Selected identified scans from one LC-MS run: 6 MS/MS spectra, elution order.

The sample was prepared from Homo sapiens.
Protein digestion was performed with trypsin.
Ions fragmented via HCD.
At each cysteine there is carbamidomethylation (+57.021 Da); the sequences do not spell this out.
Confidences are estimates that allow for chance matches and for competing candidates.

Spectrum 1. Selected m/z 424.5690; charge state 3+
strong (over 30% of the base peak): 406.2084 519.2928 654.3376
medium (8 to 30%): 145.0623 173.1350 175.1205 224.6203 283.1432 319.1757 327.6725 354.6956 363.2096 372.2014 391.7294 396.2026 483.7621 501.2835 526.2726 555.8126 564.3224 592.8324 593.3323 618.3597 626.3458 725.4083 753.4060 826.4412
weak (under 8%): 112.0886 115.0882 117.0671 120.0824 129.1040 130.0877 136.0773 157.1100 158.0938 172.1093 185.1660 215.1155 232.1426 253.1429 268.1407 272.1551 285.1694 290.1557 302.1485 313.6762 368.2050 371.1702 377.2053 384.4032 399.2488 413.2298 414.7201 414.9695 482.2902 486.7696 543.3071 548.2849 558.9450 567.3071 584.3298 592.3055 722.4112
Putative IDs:
1. SGARPGQVLSSGR - 0.99
Mods: none | Chemical formula: C51H90N20O18 | Order not fixed by the main ion series: A3-R4, P5-G6
Marked peaks: Imm-R-NH3 = 112.09; a2+ = 117.07; b2+ = 145.06; y1-H2O+ = 157.11; y1-NH3+ = 158.09; y1+ = 175.12; y2-NH3+ = 215.12; y2+ = 232.14; int(PGQ) = 283.14; int(GAR) = 285.17; y3-NH3+ = 302.15; y3+ = 319.18; b7++ = 327.67; b8-H2O++ = 368.21; b4+ = 372.20; b8++ = 377.21; y4+ = 406.21; y5-H2O+ = 501.28; y5+ = 519.29; b6+ = 526.27; y11-NH3++ = 555.81; y11++ = 564.32; y12++ = 592.83; y12++ isotope = 593.33; y6+ = 618.36; a7+ = 626.35; b7+ = 654.34; a8+ = 725.41; b8+ = 753.41

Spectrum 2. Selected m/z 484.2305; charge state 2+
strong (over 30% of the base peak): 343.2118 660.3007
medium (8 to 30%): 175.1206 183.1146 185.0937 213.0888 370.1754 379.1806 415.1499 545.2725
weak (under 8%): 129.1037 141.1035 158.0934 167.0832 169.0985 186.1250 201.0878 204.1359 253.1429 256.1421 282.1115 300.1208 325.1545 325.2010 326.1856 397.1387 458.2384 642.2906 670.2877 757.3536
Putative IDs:
1. (pyro)-QVPDSDPAR - 0.99
Mods: cyclisation to pyroglutamate on the N-terminus | Chemical formula: C40H62N12O16 | Order not fixed by the main ion series: Q1-V2, P7-A8
Marked peaks: int(PA-CO) = 141.10; y1-NH3+ = 158.09; int(PA) = 169.10; y1+ = 175.12; a2+ = 183.11; int(PD-CO) = 185.09; int(PD) = 213.09; int(PDS-H2O) = 282.11; int(PDS) = 300.12; y3-H2O+ = 325.20; y3-NH3+ = 326.19; y3+ = 343.21; y7-H2O++ = 370.18; y7++ = 379.18; int(PDSD) = 415.15; y4+ = 458.24; y5+ = 545.27; y6-H2O+ = 642.29; y6+ = 660.30; y7+ = 757.35

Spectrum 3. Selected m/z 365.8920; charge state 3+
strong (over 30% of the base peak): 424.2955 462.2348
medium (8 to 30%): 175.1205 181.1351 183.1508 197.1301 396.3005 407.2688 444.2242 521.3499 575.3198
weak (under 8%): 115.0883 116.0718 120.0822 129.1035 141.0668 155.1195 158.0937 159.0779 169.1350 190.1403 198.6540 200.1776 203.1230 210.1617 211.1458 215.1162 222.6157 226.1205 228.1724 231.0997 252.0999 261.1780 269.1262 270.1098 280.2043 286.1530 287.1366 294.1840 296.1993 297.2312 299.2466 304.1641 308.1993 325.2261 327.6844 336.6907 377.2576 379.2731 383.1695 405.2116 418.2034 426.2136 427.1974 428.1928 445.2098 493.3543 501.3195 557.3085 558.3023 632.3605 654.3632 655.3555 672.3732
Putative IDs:
1. KVPVPIGTER - 0.99
Mods: none | Chemical formula: C49H86N14O14 | Order not fixed by the main ion series: K1-V2
Marked peaks: int(GT-H2O) = 141.07; y1-NH3+ = 158.09; int(GT) = 159.08; int(VP-CO) = 169.14; y1+ = 175.12; int(VP) = 197.13; a2+ = 200.18; b2-H2O+ = 210.16; b2-NH3+ = 211.15; y4-H2O++ = 222.62; b2+ = 228.17; int(TE) = 231.10; b5++ = 261.18; y2-H2O+ = 286.15; y2-NH3+ = 287.14; int(PVP) = 294.18; int(VPV) = 296.20; a3+ = 297.23; y2+ = 304.16; b3-NH3+ = 308.20; b3+ = 325.23; y6-H2O++ = 327.68; y6++ = 336.69; a4+ = 396.30; y3+ = 405.21; b4-NH3+ = 407.27; b4+ = 424.30; y4-H2O+ = 444.22; y4-NH3+ = 445.21; y4+ = 462.23; a5+ = 493.35; b5+ = 521.35; y5-H2O+ = 557.31; y5+ = 575.32; y6-H2O+ = 654.36; y6+ = 672.37

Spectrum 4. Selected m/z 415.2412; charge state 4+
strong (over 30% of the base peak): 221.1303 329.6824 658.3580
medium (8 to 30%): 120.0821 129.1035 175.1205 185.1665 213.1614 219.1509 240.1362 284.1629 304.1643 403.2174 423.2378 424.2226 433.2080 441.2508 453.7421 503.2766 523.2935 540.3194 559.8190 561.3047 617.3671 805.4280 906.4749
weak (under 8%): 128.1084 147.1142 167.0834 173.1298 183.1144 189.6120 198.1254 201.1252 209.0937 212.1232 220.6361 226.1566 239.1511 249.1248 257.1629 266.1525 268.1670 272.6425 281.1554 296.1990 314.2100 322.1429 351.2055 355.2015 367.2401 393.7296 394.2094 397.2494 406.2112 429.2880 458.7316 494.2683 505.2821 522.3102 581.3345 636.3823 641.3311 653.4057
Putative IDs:
1. KQPSVLVTFPKEER - 0.99
Mods: none | Chemical formula: C75H124N20O22 | Order not fixed by the main ion series: K1-Q2, P3-S4
Marked peaks: Imm-F = 120.08; int(VT-CO) = 173.13; y1+ = 175.12; int(VT-H2O) = 183.11; int(VL-CO) = 185.17; int(VT) = 201.13; b4-H2O++ = 212.12; int(VL) = 213.16; b4++ = 221.13; int(PK) = 226.16; b2-H2O+ = 239.15; b2-NH3+ = 240.14; int(TF) = 249.12; b2+ = 257.16; int(PSV-H2O) = 266.15; y4-NH3++ = 272.64; y4++ = 281.16; int(PSV) = 284.16; int(LVT-H2O) = 296.20; y2+ = 304.16; int(LVT) = 314.21; y5++ = 329.68; int(PKE) = 355.20; y6-H2O++ = 394.21; int(PSVL) = 397.25; y6++ = 403.22; b4-H2O+ = 423.24; b4-NH3+ = 424.22; y3+ = 433.21; b4+ = 441.25; y7++ = 453.74; y8-H2O++ = 494.27; y8++ = 503.28; b5-H2O+ = 522.31; b5-NH3+ = 523.29; b5+ = 540.32; y9++ = 559.82; y4+ = 561.30; b6-NH3+ = 636.38; y5-NH3+ = 641.33; b6+ = 653.41; y5+ = 658.36; y6+ = 805.43; y7+ = 906.47

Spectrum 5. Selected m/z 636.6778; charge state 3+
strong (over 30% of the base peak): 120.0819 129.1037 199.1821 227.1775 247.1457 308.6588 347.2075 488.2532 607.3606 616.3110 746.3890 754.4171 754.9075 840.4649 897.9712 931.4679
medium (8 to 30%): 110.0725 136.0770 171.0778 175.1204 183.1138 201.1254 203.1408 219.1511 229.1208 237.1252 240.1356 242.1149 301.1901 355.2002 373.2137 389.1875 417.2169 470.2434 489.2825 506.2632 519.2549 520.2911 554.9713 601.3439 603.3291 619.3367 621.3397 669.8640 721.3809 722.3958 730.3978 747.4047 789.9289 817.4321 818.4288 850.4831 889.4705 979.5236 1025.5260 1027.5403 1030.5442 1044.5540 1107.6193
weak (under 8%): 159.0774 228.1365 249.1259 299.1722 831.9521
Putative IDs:
1. IDTAGLTEKEKDFLATR - 0.99
Mods: none | Chemical formula: C83H138N22O29 | Order not fixed by the main ion series: G5-E8, F13-L14, A15-T16
Marked peaks: Imm-F = 120.08; y1+ = 175.12; a2+ = 201.13; b2+ = 229.12; y3+ = 347.21; y5+ = 607.36; y6+ = 722.40; y13++ = 754.42; y14++ = 789.93; y15-NH3++ = 831.95; y15++ = 840.46; y7+ = 850.48; y16-NH3++ = 889.47; y16++ = 897.97; y8+ = 979.52; y9+ = 1107.62

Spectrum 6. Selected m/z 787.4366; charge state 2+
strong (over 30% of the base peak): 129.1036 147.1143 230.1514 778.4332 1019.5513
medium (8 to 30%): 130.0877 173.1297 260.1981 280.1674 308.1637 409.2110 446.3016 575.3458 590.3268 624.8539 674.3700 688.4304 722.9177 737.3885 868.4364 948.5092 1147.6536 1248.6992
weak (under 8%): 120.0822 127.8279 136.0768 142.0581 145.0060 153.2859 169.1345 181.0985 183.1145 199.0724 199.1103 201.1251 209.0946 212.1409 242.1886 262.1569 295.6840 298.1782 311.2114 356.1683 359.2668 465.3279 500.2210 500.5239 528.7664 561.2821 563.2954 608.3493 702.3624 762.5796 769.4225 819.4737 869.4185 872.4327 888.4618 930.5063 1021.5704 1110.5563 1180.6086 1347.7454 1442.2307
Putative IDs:
1. EPVTKAEMLESVIK - 0.99
Mods: none | Chemical formula: C69H120N16O23S | Order not fixed by the main ion series: P2-V3
Marked peaks: y1-H2O+ = 129.10; y1-NH3+ = 130.09; y1+ = 147.11; int(VT-CO) = 173.13; int(VT-H2O) = 183.11; a2+ = 199.11; int(VT) = 201.13; b2-H2O+ = 209.09; int(TK-H2O) = 212.14; int(TK) = 230.15; y2-H2O+ = 242.19; y2+ = 260.20; a3+ = 298.18; b3-H2O+ = 308.16; y3+ = 359.27; b4-H2O+ = 409.21; y4+ = 446.30; y5+ = 575.35; b6-H2O+ = 608.35; y11++ = 624.85; y6+ = 688.43; y13++ = 722.92; b7-H2O+ = 737.39; parent-H2O++ = 778.43; y7+ = 819.47; b8-H2O+ = 868.44; b8-NH3+ = 869.42; y8-H2O+ = 930.51; y8+ = 948.51; y9+ = 1019.55; b10-H2O+ = 1110.56; y10+ = 1147.65; y11+ = 1248.70